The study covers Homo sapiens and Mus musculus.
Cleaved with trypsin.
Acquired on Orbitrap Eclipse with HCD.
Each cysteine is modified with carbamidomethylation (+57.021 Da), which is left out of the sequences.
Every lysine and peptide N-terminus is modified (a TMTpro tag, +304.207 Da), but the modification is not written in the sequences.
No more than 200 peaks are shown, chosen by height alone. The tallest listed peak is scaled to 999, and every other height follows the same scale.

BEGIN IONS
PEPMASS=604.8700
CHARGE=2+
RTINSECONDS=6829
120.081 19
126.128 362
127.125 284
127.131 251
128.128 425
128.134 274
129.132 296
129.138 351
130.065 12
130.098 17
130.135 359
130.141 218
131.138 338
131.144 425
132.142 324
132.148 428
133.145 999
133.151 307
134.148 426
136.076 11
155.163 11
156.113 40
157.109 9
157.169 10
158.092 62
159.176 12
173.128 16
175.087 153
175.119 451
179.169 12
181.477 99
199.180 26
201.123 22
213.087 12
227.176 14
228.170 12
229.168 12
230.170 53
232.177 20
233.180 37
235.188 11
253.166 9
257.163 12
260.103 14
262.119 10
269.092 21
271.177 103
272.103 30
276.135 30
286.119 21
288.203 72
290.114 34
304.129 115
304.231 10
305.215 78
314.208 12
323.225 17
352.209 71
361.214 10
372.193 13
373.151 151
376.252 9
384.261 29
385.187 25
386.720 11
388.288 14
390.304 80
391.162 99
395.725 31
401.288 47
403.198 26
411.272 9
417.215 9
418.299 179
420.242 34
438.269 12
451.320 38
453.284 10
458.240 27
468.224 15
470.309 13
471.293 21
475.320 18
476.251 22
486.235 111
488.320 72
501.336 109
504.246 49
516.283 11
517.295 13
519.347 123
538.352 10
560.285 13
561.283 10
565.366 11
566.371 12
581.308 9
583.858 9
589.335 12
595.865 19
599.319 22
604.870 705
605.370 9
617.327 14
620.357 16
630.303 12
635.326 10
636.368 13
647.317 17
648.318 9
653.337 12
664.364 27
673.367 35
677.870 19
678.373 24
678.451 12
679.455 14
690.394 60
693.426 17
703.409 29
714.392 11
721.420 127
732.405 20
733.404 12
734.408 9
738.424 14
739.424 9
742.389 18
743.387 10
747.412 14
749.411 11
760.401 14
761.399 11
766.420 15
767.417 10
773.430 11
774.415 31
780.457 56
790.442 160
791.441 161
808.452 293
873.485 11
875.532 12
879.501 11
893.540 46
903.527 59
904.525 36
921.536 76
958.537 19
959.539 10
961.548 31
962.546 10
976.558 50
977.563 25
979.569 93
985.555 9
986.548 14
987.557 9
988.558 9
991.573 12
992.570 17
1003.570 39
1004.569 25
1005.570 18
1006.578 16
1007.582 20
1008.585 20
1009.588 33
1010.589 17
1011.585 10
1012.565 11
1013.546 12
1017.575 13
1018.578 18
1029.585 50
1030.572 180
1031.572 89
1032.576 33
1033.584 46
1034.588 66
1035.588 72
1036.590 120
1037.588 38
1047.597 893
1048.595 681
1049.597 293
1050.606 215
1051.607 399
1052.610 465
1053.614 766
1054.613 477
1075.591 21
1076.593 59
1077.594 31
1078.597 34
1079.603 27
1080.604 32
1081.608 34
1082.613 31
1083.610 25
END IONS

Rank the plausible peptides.
#1 IGVM[Oxidation]SLIR, very high, 99%

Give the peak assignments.
reporter 126.128, reporter 127.125, reporter 127.131, reporter 128.128, reporter 128.134, reporter 129.132, reporter 129.138, reporter 130.135, reporter 130.141, reporter 131.138, reporter 131.144, reporter 132.142, reporter 132.148, reporter 133.145, reporter 133.151, reporter 134.148, y1-H2O 157.109, y1-NH3 158.092, y1 175.119, y2-NH3 271.177, y2 288.203, tag ion 305.215, int(SLI) 314.208, y3-NH3 384.261, a1 390.304, int(GVM[Oxidation]S) 391.162, y3 401.288, b1 418.299, y4-H2O 470.309, y4-NH3 471.293, b2 475.320, y4 488.320, parent-H2O++ 595.865, parent++ 604.870, parent++ M+1 605.370, a4 693.426, b4-H2O 703.409, b4 721.420, y7-H2O 773.430, y7-NH3 774.415, a5 780.457, b5-H2O 790.442, y7 791.441, b5 808.452, a6 893.540, b6-H2O 903.527, b6-H2O M+1 904.525, b6 921.536

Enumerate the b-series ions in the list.
b1, b2, b4, b5 and b6.

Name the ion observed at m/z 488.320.
It is y4 at m/z 488.320: the last 4 residues (SLIR), charge 1+.

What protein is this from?
Chromodomain-helicase-DNA-binding protein 4 (CHD4, Q14839, Homo sapiens), residues 1496 to 1503; number of other genes with the same peptide: 1.